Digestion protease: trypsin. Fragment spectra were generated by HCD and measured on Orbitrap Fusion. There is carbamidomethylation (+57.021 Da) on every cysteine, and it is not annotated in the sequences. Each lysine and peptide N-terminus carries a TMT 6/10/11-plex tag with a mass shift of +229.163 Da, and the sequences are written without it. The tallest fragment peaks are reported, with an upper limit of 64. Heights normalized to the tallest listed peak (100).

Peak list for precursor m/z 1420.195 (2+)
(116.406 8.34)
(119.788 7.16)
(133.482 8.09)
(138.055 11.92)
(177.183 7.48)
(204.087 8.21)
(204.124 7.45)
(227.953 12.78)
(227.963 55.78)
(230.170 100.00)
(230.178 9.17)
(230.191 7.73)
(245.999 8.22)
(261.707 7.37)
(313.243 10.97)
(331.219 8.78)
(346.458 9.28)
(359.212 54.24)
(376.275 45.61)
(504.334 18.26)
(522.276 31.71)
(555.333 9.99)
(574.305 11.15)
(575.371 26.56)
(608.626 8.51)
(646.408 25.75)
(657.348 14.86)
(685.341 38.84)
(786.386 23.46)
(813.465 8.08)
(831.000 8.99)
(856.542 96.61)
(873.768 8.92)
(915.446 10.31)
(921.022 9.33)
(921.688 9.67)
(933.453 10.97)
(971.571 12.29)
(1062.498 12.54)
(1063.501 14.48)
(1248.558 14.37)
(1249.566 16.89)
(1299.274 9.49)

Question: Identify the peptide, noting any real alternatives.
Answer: EYYTFEADESQFEDPLAAQK - 99%

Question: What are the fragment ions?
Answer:
* 230.170 = intact tag
* 331.219 = a1
* 359.212 = b1
* 376.275 = y1
* 504.334 = y2
* 522.276 = b2
* 575.371 = y3
* 646.408 = y4
* 657.348 = a3
* 685.341 = b3
* 786.386 = b4
* 856.542 = y6
* 915.446 = b5-H2O
* 933.453 = b5
* 971.571 = y7
* 1062.498 = b6
* 1063.501 = b6+i
* 1248.558 = b8
* 1249.566 = b8+i

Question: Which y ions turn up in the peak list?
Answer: y1, y2, y3, y4, y6 and y7.